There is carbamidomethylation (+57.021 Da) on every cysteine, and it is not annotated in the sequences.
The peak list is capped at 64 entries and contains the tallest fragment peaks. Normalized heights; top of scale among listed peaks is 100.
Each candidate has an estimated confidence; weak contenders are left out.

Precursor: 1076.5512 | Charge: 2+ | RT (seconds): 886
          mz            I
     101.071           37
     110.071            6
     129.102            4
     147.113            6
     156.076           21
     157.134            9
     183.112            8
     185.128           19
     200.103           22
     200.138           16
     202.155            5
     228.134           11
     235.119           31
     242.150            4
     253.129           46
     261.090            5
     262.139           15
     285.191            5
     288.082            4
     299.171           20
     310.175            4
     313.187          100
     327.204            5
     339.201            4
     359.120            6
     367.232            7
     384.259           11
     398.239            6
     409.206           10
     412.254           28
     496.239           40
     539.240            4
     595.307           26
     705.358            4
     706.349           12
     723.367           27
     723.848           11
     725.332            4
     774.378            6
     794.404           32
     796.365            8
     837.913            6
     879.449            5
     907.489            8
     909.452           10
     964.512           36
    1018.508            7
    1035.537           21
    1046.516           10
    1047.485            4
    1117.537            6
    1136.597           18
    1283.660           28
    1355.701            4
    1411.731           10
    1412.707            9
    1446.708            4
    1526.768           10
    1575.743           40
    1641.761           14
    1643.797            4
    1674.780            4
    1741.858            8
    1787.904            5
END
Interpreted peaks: 101.071: immonium Q; 129.102: y1-H2O; 147.113: y1; 157.134: a2; 185.128: b2; 200.103: internal-AQ; 200.138: internal-QV-CO; 228.134: internal-QV; 242.150: internal-AGL; 262.139: y2; 285.191: a3; 288.082: internal-DDG; 299.171: internal-AQV; 313.187: b3; 327.204: internal-QVV; 359.120: internal-DDGA; 384.259: a4; 398.239: internal-AQVV; 409.206: y3; 412.254: b4; 496.239: y4; 595.307: y5; 705.358: y6-H2O; 706.349: y6-NH3; 723.367: y6; 794.404: y7; 907.489: y8; 964.512: y9; 1018.508: y10-NH3; 1035.537: y10; 1117.537: b11; 1136.597: y11; 1283.660: y12; 1411.731: y14; 1412.707: b15-NH3; 1641.761: y16
Candidate: LAQVVDDGAFTAGLAQVSFDK
Match confidence: secure, 99%
Next best: none close
PTMs: none
Elemental formula: C96H150N24O32
Monoisotopic mass: 2151.0848 Da
Share of listed intensity explained: 69%
Bond coverage: 17 of 20
Neutral mass: 2151.088 Da
Stretches of unproven order: L1-A2, G8-A9

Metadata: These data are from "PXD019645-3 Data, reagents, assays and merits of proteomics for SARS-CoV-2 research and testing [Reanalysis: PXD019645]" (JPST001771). Cell lysates digested, peptides fractionated into many fractions (possibly stable isotope labelled), analysed by LC-MS/MS on an Orbitrap Fusion Lumos; reanalysed with MaxQuant. Conditions of this sample: material: cells. Proteolysis was carried out with trypsin. MS instrument: Orbitrap Fusion Lumos.